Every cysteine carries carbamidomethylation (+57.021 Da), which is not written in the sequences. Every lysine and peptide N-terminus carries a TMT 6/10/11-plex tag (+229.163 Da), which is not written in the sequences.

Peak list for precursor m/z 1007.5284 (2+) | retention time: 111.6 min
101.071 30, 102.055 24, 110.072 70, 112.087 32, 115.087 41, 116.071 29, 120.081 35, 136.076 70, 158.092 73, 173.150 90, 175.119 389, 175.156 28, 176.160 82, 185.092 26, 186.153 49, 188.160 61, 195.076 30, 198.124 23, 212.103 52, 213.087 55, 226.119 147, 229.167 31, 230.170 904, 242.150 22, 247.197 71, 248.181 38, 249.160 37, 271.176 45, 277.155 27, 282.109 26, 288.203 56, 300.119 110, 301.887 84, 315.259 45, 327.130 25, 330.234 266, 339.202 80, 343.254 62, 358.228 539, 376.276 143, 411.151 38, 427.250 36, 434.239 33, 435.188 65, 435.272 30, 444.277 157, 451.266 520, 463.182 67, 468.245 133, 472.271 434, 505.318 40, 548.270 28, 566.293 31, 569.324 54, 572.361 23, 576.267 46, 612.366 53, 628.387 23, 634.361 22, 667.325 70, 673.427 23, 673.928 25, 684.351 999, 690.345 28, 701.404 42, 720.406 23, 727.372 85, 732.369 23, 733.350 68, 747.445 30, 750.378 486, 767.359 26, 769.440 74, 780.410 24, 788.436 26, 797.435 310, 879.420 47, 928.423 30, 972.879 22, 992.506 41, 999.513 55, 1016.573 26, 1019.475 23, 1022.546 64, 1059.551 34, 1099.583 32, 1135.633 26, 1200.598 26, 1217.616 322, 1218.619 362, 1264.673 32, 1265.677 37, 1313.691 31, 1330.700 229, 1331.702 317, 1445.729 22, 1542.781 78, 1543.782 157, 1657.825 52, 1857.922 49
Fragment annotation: immonium Q = 101.071, immonium E = 102.055, immonium R-NH3 = 112.087, immonium Y = 136.076, y1-NH3 = 158.092, y1 = 175.119, internal-PS = 185.092, internal-PQ-CO = 198.124, internal-NP = 212.103, internal-PD = 213.087, internal-PQ = 226.119, whole tag = 230.170, internal-QL = 242.150, internal-YL-CO = 249.160, y2-NH3 = 271.176, internal-YL = 277.155, internal-PSD-H2O = 282.109, y2 = 288.203, internal-PSD = 300.119, internal-NPD = 327.130, a1 = 330.234, internal-IPQ = 339.202, b1 = 358.228, y3-NH3 = 434.239, a2 = 444.277, y3 = 451.266, internal-PSDY = 463.182, internal-PQLE = 468.245, b2 = 472.271, y4 = 566.293, b3 = 569.324, internal-PSDYL = 576.267, b4-NH3 = 667.325, b4 = 684.351, y6-H2O = 732.369, y6-NH3 = 733.350, y6 = 750.378, a5 = 769.440, b5-NH3 = 780.410, b5 = 797.435, y7 = 879.420, y8 = 992.506, b7 = 1022.546, b8 = 1135.633, y10-NH3 = 1200.598, y10 = 1217.616, y10 iso1 = 1218.619, b9 = 1264.673, b9 iso1 = 1265.677, y11 = 1330.700, y11 iso1 = 1331.702, y12 = 1445.729, y13 = 1542.781
What it could be:
1. QNPDIPQLEPSDYLR (prob. 99%)
Modifications: only the fixed ones; Molecular formula: C86[13C]4H141N22[15N]O29; Monoisotopic mass: 2013.0370 Da; Precursor mass error: +2.6 ppm; Explained intensity: 79%; Backbone bonds with an ion: 12 of 14; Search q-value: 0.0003; Species: Mus musculus; Order taken from the database: P6-Q7, P10-S11

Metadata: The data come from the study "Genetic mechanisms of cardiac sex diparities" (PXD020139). The biological source of the sample is Mus musculus. Conditions of this sample: material: heart; mixed conditions: sexes and strains or genotypes in one TMT set; fraction: 3. Proteins were proteolysed with trypsin. Fragmentation by HCD; spectra measured on Q Exactive HF.